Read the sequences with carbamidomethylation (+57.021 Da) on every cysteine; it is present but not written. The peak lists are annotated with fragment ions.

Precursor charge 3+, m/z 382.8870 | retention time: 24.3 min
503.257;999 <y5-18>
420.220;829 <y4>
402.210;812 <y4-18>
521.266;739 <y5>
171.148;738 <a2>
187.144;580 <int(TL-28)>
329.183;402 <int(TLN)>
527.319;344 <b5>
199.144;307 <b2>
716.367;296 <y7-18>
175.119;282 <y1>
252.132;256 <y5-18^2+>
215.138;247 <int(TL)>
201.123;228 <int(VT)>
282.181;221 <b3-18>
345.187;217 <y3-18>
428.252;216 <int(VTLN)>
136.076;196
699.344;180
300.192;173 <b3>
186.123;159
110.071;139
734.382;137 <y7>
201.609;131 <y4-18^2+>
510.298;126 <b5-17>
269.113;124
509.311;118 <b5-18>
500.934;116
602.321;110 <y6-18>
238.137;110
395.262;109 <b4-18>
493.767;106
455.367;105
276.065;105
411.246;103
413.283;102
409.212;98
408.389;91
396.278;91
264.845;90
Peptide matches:
1) VVTLNVTGTSR (confidence 99%)
PTMs: none
Molecular formula: C48H87N15O17
Precursor mass error: -1.1 ppm
Share of listed intensity explained: 82%
Bond coverage: 7 of 10
Residues whose order the peaks leave open: G8-S10

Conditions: The sample: run type: standard. Peptide fragmentation: HCD. Origin: chemical peptide synthesis.